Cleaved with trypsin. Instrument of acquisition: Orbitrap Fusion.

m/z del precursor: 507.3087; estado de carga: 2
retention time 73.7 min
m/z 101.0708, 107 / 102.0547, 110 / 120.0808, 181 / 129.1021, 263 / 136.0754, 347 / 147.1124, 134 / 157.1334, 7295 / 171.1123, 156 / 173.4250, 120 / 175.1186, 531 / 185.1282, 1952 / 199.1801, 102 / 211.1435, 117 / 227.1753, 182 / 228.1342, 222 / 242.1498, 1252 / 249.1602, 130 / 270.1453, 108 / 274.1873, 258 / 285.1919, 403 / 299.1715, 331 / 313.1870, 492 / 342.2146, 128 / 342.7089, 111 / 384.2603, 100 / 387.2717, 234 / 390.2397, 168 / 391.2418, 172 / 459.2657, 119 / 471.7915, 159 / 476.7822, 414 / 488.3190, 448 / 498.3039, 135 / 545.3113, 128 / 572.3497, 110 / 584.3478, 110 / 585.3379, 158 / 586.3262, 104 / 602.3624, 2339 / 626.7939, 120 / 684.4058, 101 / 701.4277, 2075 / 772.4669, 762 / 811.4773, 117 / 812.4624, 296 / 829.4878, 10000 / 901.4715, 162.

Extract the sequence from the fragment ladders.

Precursor: m/z 507.3087; charge: 2+; neutral mass: 1012.603 Da.

y ladder, read from the C-terminal end, beginning with water plus a proton (19.018):
y1 175.1186: +156.1008 = R
y2 274.1873: +99.0687 = V
y3 387.2717: +113.0844 = L/I
y4 488.3190: +101.0473 = T
y5 602.3624: +114.0434 = N
y6 701.4277: +99.0653 = V
y7 772.4669: +71.0392 = A
y8 829.4878: +57.0209 = G
Remainder from the last y ion to MH+: 184.12 = a gap (could be A + L/I, in either order)

b series, N-terminal residue first, counted from a proton (1.007):
b2 185.1282: +184.1209 = a gap (could be A + L/I, in either order)
b3 242.1498: +57.0216 = G
b4 313.1870: +71.0372 = A

Putting the steps together: [184.1209 Da]GAVNTLVR. This is not a full sequence. L = Leu or Ile.

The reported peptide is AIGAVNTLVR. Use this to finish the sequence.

184.1209 Da is AI, whose residues add up to 184.121.
Calculated mass 1012.603 Da; observed 1012.603 Da.

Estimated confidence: 0.99
Peak identities:
ion	m/z
a2	157.1334
int IG	171.1123
y1	175.1186
b2	185.1282
int GAV	228.1342
b3	242.1498
y2	274.1873
a4	285.1919
b4	313.1870
y6-H2O^2+	342.2146
y6-NH3^2+	342.7089
y3	387.2717
y9^2+	471.7915
y4	488.3190
precursor-H2O^2+	498.3039
y5-H2O	584.3478
y5-NH3	585.3379
y5	602.3624
y6-NH3	684.4058
y6	701.4277
y7	772.4669
y8-H2O	811.4773
y8-NH3	812.4624
y8	829.4878